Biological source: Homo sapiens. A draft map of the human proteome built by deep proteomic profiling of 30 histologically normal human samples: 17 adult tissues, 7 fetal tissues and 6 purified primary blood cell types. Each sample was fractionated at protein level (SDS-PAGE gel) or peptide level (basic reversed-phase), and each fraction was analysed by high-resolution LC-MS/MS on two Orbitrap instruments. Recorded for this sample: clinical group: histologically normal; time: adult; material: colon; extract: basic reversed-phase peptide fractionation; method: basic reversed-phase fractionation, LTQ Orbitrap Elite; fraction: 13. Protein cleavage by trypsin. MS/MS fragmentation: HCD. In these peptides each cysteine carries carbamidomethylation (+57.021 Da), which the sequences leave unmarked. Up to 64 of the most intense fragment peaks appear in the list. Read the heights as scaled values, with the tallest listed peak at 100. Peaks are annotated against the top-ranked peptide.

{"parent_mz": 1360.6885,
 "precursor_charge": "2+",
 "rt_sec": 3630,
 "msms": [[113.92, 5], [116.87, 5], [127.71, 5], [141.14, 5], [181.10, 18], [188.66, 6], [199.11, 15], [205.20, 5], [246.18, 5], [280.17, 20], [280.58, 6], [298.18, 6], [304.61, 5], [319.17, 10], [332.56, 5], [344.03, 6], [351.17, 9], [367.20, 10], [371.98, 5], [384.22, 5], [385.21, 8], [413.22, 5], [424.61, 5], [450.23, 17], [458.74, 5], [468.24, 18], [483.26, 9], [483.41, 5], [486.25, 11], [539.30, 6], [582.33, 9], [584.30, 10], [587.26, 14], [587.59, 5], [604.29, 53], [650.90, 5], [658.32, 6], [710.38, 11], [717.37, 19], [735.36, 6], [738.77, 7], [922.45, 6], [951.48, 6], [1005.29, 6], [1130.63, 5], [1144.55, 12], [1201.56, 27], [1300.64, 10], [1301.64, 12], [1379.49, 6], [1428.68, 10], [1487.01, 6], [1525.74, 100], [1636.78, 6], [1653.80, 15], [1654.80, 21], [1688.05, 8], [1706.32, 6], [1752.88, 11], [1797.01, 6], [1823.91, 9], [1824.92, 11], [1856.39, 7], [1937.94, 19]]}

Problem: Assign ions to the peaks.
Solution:
* 319.17 = y3
* 604.29 = y6
* 717.37 = y7
* 1144.55 = y11
* 1201.56 = y12
* 1300.64 = y13
* 1428.68 = y15
* 1525.74 = y16
* 1653.80 = y17
* 1752.88 = y18
* 1823.91 = y19
* 1937.94 = y20
* 199.11 = b2
* 298.18 = b3
* 385.21 = b4
* 486.25 = b5
* 587.26 = y6-NH3
* 1636.78 = y17-NH3
* 181.10 = b2-H2O
* 280.17 = b3-H2O
* 367.20 = b4-H2O
* 468.24 = b5-H2O
* 951.48 = b10-NH3
* 384.22 = internal VNAV
* 483.26 = internal PTVNA
* 582.33 = internal PTVNAV
* 1301.64 = y13 isotope
* 1654.80 = y17 isotope
* 1824.92 = y19 isotope

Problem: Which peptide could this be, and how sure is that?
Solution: PTVSTPTVNAVQPGAVGPSNELPGMSGR
Reliability: 99%

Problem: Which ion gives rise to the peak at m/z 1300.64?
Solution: For m/z 1300.64, the assignment is y13: the last 13 residues (VGPSNELPGMSGR), charge 1+.

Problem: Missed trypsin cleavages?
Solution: The peptide contains none.

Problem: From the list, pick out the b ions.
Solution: b2, b3, b4 and b5.

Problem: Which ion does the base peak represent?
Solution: Identity of m/z 1525.74: y16 - the last 16 residues (PGAVGPSNELPGMSGR), charge 1+.